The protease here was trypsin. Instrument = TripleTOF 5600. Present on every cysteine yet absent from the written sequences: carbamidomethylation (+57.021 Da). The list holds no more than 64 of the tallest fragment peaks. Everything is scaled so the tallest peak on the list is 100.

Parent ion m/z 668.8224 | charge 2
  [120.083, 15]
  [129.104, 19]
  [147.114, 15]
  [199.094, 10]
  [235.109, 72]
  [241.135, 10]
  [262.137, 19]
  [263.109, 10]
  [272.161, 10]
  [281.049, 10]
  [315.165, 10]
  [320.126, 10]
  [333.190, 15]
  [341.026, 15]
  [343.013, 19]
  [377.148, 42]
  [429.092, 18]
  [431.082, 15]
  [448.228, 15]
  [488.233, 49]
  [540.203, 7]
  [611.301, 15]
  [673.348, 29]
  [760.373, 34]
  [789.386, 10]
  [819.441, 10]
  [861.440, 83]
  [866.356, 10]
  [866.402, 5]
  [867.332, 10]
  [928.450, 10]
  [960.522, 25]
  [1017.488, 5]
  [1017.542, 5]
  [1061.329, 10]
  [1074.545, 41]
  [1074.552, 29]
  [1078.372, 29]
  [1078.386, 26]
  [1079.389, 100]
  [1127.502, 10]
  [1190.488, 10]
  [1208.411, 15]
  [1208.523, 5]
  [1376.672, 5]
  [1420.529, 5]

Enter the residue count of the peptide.
Length: 13 residues.

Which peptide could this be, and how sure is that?
DFGGVTSGKPEDK
Confidence: near certain, 99%

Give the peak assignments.
120.083	F immonium
147.114	y1
235.109	a2
262.137	y2
315.165	internal-GGVT
320.126	b3
377.148	b4
488.233	y4
611.301	y12^2+
673.348	y6
760.373	y7
861.440	y8
928.450	b10-H2O
1074.545	y11

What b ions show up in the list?
b3 and b4.